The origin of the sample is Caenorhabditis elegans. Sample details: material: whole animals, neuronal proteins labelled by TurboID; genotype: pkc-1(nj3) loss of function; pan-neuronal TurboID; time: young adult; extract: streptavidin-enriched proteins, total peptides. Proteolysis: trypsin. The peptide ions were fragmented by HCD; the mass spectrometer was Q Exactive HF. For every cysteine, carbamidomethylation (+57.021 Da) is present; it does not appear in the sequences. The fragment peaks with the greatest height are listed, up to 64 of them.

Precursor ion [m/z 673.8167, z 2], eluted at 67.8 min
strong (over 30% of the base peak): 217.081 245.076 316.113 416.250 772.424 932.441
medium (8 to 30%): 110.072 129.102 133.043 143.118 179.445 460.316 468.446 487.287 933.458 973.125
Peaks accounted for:
b2 245.08
b3 316.11
y4 416.25
y9 932.44
y8 772.42
a2 217.08
y1-H2O 129.10
y5 487.29
imm. C(cam) 133.04
Possible peptides:
- DEAVCVGEAPTAK, probability 99%
Molecular formula: C55H91N15O22S
Theoretical neutral mass: 1345.6184 Da
Error: +0.3 ppm
Explained intensity: 84%
Backbone bonds with an ion: 6 of 12
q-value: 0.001
Source protein: Propionyl-CoA carboxylase alpha chain, mitochondrial (pcca-1, Q19842)
Residues: 93-105
Species: Caenorhabditis elegans
Neutral mass: 1345.619 Da
Peptide ends: one end was not made by the enzyme